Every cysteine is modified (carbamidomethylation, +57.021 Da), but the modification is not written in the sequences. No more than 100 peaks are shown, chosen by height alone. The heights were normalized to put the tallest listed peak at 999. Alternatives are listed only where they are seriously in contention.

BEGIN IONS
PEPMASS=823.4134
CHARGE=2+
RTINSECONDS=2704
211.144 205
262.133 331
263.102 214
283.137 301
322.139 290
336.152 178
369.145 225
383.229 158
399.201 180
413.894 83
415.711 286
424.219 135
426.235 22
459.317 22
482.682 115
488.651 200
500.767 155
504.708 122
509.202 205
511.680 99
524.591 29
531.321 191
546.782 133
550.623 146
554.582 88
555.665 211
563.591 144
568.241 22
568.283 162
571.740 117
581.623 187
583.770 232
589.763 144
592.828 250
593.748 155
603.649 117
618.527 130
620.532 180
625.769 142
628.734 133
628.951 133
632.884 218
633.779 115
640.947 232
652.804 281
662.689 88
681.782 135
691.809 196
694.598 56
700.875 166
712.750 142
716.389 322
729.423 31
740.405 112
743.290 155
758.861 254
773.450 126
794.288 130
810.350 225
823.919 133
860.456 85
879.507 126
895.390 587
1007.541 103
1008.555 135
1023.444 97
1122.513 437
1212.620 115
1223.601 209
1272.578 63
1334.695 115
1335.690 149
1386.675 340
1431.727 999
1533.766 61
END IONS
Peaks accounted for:
399.201 y3 +HDK
895.390 y7
1023.444 y8 +Q
1122.513 y9 +V
1334.695 y11 +LV
1431.727 y12 +P
1335.690 y11 isotope
Best candidate: DVPLVVQSFFDHDK
Certainty: strong, 90%
Monoisotopic mass: 1644.8148 Da
Precursor mass error: -1.5 ppm
Matched intensity: 19%
Order not shown by the fragments: D1-V2, L4-V5, S8-D11, H12-K14

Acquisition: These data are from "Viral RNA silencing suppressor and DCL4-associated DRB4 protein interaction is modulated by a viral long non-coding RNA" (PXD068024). The sample was taken from Nicotiana benthamiana. Conditions of this sample: material: leaf; treatment: TurboID-EYFP-p14 (bait); extract: streptavidin enrichment of biotinylated proteins; dose: 200 µM biotin; time: 40 h post-infiltration plus 6 h biotin; method: timsTOF Pro 2, DDA. Digestion: trypsin.